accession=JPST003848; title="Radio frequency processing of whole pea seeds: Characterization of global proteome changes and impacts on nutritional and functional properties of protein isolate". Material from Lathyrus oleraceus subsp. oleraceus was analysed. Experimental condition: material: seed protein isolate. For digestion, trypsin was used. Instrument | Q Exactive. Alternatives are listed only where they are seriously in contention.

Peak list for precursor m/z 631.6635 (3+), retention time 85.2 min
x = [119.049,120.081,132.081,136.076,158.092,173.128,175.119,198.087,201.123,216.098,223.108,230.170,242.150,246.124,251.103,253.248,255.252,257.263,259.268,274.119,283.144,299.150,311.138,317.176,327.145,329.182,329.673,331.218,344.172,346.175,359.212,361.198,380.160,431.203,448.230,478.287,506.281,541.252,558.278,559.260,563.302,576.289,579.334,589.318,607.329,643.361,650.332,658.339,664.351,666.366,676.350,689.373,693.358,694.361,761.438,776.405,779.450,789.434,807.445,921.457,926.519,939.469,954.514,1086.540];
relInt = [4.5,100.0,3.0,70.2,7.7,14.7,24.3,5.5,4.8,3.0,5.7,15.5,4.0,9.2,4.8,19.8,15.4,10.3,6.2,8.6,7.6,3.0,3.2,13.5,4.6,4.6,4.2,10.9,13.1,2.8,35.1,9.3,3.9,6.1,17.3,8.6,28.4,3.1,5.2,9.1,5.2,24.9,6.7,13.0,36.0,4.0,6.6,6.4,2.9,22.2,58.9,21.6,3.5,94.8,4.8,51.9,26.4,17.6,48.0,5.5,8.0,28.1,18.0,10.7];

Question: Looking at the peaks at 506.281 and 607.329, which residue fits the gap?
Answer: Observed 101.048, residue mass 101.048, matched to threonine (T).

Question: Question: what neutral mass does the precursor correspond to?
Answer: In daltons, 1891.969, from (m/z − 1.00728) × 3.

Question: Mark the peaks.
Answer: {"175.119": "y1 +R", "361.198": "y2 +W", "448.230": "y3 +S", "576.289": "y4 +Q", "689.373": "y5 +L", "776.405": "y6 +S", "939.469": "y7 +Y", "1086.540": "y8 +F", "359.212": "b1 +[TMT6plex]-E", "506.281": "b2 +F", "607.329": "b3 +T", "694.361": "b4 +S", "807.445": "b5 +L", "954.514": "b6 +F", "158.092": "y1-NH3", "344.172": "y2-NH3", "431.203": "y3-NH3", "558.278": "y4-H2O", "559.260": "y4-NH3", "921.457": "y7-H2O", "589.318": "b3-H2O", "676.350": "b4-H2O", "789.434": "b5-H2O", "331.218": "a1", "478.287": "a2", "579.334": "a3", "666.366": "a4", "779.450": "a5", "926.519": "a6", "173.128": "internal-SL-CO", "198.087": "internal-QS-H2O", "201.123": "internal-SL", "216.098": "internal-QS", "223.108": "internal-YS-CO", "242.150": "internal-LQ", "246.124": "internal-SW-CO", "251.103": "internal-YS", "274.119": "internal-SW", "283.144": "internal-FY-CO", "311.138": "internal-FY", "329.182": "internal-SLQ", "120.081": "F immonium", "136.076": "Y immonium", "230.170": "intact tag"}

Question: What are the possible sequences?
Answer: [TMT6plex]-EFTSLFYSLQSWR
Confidence: almost certain, 99%